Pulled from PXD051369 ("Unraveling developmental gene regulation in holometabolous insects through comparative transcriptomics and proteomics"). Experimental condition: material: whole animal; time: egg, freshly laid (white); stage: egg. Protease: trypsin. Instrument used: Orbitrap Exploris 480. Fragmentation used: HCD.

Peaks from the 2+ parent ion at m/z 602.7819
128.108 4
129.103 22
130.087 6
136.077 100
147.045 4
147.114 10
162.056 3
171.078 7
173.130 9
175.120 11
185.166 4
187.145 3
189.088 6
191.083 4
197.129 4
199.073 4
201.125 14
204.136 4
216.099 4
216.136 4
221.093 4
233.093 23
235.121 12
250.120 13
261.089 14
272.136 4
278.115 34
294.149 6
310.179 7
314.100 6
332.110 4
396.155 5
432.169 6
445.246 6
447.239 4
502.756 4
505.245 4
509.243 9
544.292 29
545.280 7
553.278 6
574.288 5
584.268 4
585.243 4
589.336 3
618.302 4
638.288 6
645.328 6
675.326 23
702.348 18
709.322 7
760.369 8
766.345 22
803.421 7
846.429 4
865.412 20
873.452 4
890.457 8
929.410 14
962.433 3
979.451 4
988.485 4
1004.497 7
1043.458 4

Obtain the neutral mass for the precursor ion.
1203.549 Da, the result of (m/z minus 1.00728) times 2.

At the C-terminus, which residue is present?
Residue: lysine (K).

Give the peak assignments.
{"y_1": 147.11, "y_2": 310.18, "y_3": 447.24, "y_4": 544.29, "y_6": 760.37, "y_7": 873.45, "y_8": 988.49, "b_3": 332.11, "y_1-H2O": 129.10, "y_1-NH3": 130.09, "b_2-H2O": 199.07, "b_3-H2O": 314.10, "a_2": 189.09, "imm Y": 136.08}

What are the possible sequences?
ESDLTDPHYK
Certainty: very strong
Runners-up: none
Probably mixed in: YNYGAETNM[+15.9949]K, charge 2, m/z 603.76; its peaks: b_2 278.12, y_2 294.15, y_4 509.24, y_5 638.29, y_6 709.32, y_7 766.35, y_8 929.41, y_9 1043.46